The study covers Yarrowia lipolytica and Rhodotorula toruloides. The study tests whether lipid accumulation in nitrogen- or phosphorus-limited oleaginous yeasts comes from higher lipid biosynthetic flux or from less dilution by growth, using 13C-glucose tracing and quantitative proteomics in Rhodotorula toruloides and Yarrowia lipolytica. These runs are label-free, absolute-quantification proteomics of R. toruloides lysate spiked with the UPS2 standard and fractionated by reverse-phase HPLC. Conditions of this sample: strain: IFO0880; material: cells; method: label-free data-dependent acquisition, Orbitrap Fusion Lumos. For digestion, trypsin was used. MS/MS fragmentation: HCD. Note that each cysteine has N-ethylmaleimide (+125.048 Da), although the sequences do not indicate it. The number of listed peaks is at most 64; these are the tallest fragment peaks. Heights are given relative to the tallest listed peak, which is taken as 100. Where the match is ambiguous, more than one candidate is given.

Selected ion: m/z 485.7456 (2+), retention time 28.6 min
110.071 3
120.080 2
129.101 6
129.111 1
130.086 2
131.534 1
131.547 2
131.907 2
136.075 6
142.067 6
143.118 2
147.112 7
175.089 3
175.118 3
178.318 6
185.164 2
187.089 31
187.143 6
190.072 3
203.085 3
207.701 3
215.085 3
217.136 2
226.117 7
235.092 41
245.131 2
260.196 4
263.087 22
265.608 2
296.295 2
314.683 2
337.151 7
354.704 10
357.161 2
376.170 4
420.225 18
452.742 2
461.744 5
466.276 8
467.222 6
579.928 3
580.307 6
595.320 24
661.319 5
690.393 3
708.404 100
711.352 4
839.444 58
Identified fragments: 129.101 (y1-H2O) | 130.086 (y1-NH3) | 136.075 (immonium Y) | 147.112 (y1) | 217.136 (internal ML-CO) | 235.092 (a2) | 245.131 (internal ML) | 263.087 (b2) | 354.704 (y5^2+) | 376.170 (b3) | 420.225 (y6^2+) | 466.276 (y3) | 595.320 (y4) | 661.319 (b5) | 690.393 (y5-H2O) | 708.404 (y5) | 839.444 (y6)
Ranking:
1. MMLERYK | 0.99
Error: -1.0 ppm; Matched intensity: 70%; Cleavages seen: 6 of 6; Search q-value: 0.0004